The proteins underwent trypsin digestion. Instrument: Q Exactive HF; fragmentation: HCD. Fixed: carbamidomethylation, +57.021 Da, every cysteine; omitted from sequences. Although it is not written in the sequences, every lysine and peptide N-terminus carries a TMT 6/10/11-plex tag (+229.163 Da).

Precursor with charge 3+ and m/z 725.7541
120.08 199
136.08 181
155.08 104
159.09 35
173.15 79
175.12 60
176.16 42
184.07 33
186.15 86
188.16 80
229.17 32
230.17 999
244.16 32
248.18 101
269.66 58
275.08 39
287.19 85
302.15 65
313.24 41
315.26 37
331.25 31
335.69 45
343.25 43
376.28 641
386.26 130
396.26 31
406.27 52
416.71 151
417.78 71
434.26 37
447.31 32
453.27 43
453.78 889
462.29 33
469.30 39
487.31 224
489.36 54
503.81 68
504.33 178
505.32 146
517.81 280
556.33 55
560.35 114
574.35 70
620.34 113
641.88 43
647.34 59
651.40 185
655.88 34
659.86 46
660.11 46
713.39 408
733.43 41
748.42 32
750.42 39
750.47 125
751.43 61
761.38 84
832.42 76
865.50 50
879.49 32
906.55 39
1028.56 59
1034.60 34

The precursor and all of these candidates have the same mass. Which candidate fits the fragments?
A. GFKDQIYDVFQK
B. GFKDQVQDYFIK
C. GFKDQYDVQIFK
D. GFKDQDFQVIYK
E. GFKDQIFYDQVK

GFKDQIYDVFQK, option A. The b and y ions that match come to 16 for A, 9 for B, 8 for C, 8 for D and 10 for E.

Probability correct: 0.99
Peak assignments: intact tag (230.17) | b4++ (453.78) | y1 (376.28) | b8++ (713.39) | b5++ (517.81) | y2-NH3 (487.31) | F immonium (120.08) | y3 (651.40) | Y immonium (136.08) | y2 (504.33) | y4 (750.47) | b1 (287.19) | b6++ (574.35) | y6 (1028.56) | a2 (406.27) | y5 (865.50) | b4 (906.55) | b2 (434.26) | b5 (1034.60) | b7++ (655.88) | y2-NH3++ (244.16) | int. FKDQ (748.42) | b3++ (396.26)